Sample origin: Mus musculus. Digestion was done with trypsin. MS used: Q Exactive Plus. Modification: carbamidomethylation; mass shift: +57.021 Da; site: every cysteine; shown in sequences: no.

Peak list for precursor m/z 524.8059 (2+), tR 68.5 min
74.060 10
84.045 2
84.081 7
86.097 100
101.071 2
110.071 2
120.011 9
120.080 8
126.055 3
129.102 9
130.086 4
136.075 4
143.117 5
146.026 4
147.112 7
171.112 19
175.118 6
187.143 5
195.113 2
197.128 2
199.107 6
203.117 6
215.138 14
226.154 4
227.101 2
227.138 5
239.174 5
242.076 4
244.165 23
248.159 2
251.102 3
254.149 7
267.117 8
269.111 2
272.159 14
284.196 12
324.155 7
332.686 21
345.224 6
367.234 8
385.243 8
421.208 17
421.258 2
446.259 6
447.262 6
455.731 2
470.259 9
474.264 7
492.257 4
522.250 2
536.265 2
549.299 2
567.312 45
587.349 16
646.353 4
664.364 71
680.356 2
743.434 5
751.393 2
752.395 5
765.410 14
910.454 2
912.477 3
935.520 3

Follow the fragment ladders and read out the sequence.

For precursor m/z 524.8059 and charge 2+: neutral mass 1047.597 Da.

The y ladder begins at 19.018 (water plus a proton) and is read from the C-terminus:
y1 147.112: +128.094 = K
y2 244.165: +97.053 = P
y4 470.259: +226.094 = a mass that would fit E + P
y5 567.312: +97.053 = P
y6 664.364: +97.052 = P
y7 765.410: +101.046 = T
y9 935.520: +170.110 = a mass that would fit A + V, or G + L/I
Step from the final y ion to the whole peptide (MH+): 113.08 = L/I

Beginning at a proton (1.007), read the b ions from the N-terminus:
b2 171.112: +170.105 = a mass that would fit A + V, or G + L/I
b3 284.196: +113.084 = L/I
b4 385.243: +101.047 = T

Joining the ladders at b 171.112 and y 935.520: 57.02 = G

Result: LGLTPP[226.094]PK, incomplete where a mass is shown. Leu and Ile weigh the same, so both are written L.

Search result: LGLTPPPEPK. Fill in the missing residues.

226.094 = PE (calculated 226.095)
Calculated mass 1047.596 Da; observed 1047.597 Da.

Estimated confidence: 0.99
Ion assignments: immonium L/I (86.097) | y6 (664.364) | y5 (567.312) | y2 (244.165) | y6^2 (332.686) | b2 (171.112) | internal-PPPE (421.208) | y7 (765.410) | internal-LT (215.138) | internal-GLT (272.159) | b3 (284.196) | immonium T (74.060) | y1-H2O (129.102) | y4 (470.259) | b4 (385.243) | b4-H2O (367.234) | internal-GLT-H2O (254.149) | internal-PPE (324.155) | immonium K-NH3 (84.081) | y1 (147.112) | internal-TP (199.107) | internal-LT-CO (187.143) | a2 (143.117) | y2-NH3 (227.138) | y6-H2O (646.353) | y1-NH3 (130.086) | y2-H2O (226.154) | y9 (935.520) | internal-PE (227.101) | internal-LT-H2O (197.128) | immonium E-H2O (84.045) | y5-H2O (549.299) | internal-PP (195.113)